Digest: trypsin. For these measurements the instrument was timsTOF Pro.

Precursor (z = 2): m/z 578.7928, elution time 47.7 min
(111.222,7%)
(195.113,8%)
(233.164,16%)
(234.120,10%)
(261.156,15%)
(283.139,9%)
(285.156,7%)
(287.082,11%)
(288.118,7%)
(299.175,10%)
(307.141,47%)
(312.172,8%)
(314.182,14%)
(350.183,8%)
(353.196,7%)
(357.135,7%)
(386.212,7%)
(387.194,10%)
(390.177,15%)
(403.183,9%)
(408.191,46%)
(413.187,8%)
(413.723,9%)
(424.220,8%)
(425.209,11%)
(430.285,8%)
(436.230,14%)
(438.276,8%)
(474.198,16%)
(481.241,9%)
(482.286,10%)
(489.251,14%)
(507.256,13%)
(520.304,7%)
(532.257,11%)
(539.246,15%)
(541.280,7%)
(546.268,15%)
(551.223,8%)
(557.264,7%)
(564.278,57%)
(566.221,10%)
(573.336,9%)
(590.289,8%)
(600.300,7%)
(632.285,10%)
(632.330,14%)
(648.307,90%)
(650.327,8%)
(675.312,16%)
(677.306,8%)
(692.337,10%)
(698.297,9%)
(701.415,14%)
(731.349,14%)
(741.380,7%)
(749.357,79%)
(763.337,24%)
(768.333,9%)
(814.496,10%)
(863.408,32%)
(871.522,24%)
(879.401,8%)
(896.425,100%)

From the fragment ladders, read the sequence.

Taking the precursor at m/z 578.7928 with its charge of 2+, we get a neutral mass of 1155.571 Da.

y ladder as read from the C-terminus, with water plus a proton (19.018) as the base:
y2 307.141: +288.123 = tentatively C(+57.02) + K, order unknown
y3 408.191: +101.050 = T
y4 507.256: +99.065 = V
y5 564.278: +57.022 = G
y6 692.337: +128.059 = Q
y7 749.357: +57.020 = G
y8 896.425: +147.068 = F
Subtracting the last y ion from MH+: 260.15 = tentatively F + L/I, order unknown

b series, N-terminal residue first, counted from a proton (1.007):
b2 261.156: +260.149 = tentatively F + L/I, order unknown
b(n) 650.327: +389.171 = an unread stretch

Combined: [260.149 Da]FGQGVT[288.123 Da]. These steps give only the mass of each gap.

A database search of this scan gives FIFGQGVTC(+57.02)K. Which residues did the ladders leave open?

260.149 = FI (calculated 260.152)
288.123 = C(+57.02)K (calculated 288.126)
Its calculated mass is 1155.575 Da, and the precursor gives 1155.571.

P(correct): 99%
What each peak is: a(2) 233.16, b(2) 261.16, internal-QGV 285.16, y(2) 307.14, y(3)-18 390.18, y(3) 408.19, y(4)-18 489.25, y(4) 507.26, y(5)-18 546.27, y(5) 564.28, b(6) 650.33, y(6)-17 675.31, y(6) 692.34, y(7)-18 731.35, y(7) 749.36, y(8)-17 879.40, y(8) 896.43